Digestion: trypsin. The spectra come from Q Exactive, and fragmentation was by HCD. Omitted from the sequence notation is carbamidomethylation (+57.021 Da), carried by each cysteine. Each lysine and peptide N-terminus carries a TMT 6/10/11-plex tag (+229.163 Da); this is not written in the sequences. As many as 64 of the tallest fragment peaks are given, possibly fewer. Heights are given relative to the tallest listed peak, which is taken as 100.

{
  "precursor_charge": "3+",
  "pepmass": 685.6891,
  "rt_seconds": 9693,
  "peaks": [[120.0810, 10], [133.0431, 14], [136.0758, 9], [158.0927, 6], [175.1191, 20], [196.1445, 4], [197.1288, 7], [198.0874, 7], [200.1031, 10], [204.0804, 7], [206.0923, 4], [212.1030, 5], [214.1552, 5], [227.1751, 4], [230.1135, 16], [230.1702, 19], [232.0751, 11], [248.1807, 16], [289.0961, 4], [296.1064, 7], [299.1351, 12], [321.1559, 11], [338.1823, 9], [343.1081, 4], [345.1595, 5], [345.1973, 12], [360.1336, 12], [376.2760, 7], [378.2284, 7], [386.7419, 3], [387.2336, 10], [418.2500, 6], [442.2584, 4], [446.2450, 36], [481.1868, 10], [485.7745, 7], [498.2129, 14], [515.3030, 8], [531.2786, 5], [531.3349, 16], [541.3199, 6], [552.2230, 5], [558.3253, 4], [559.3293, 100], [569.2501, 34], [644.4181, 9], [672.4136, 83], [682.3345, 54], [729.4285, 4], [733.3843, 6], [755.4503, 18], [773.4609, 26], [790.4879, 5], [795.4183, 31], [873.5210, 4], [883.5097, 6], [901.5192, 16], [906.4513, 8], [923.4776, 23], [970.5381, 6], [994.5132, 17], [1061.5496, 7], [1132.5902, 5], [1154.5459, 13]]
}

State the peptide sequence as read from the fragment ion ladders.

Precursor m/z 685.6891 at 3+ works out to 2054.045 Da neutral mass.

From a start of water plus a proton (19.018), the y ions read from the C-terminal end:
y1 175.1191: +156.1013 = R
y2 338.1823: +163.0632 = Y
y3 498.2129: +160.0306 = C(+57.02)
y4 569.2501: +71.0372 = A
y5 682.3345: +113.0844 = L/I
y6 795.4183: +113.0838 = L/I
y7 923.4776: +128.0593 = Q
y8 994.5132: +71.0356 = A
y9 1154.5459: +160.0327 = C(+57.02)
MH+ exceeds the last y ion by 900.51, corresponding to unidentified residues

b ladder, read from the N-terminal end, beginning with a proton (1.007):
b1 345.1973: +344.1900 = D with the terminal +229.16
b2 446.2450: +101.0477 = T
b3 559.3293: +113.0843 = L/I
b4 672.4136: +113.0843 = L/I
b5 773.4609: +101.0473 = T
b6 901.5192: +128.0583 = Q
b7 1061.5496: +160.0304 = C(+57.02)
b8 1132.5902: +71.0406 = A

The peptide DTLITQCAQILACYR is the match, with a theoretical mass of 2054.049 Da. The masses do not tell L from I, so that choice is not read from the ladders.

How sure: 99%
Annotated peaks: 175.1191 is y1 | 338.1823 is y2 | 498.2129 is y3 | 569.2501 is y4 | 682.3345 is y5 | 795.4183 is y6 | 923.4776 is y7 | 994.5132 is y8 | 1154.5459 is y9 | 345.1973 is b1 | 446.2450 is b2 | 559.3293 is b3 | 672.4136 is b4 | 773.4609 is b5 | 901.5192 is b6 | 1061.5496 is b7 | 1132.5902 is b8 | 158.0927 is y1-NH3 | 321.1559 is y2-NH3 | 481.1868 is y3-NH3 | 552.2230 is y4-NH3 | 906.4513 is y7-NH3 | 541.3199 is b3-H2O | 755.4503 is b5-H2O | 883.5097 is b6-H2O | 418.2500 is a2 | 531.3349 is a3 | 644.4181 is a4 | 873.5210 is a6 | 200.1031 is internal-AQ | 204.0804 is internal-CA-CO | 212.1030 is internal-TQ-H2O | 227.1751 is internal-LI | 230.1135 is internal-TQ | 232.0751 is internal-CA | 289.0961 is internal-QC | 345.1595 is internal-LAC | 360.1336 is internal-QCA | 133.0431 is imm. C(cam) | 136.0758 is imm. Y | 230.1702 is tag ion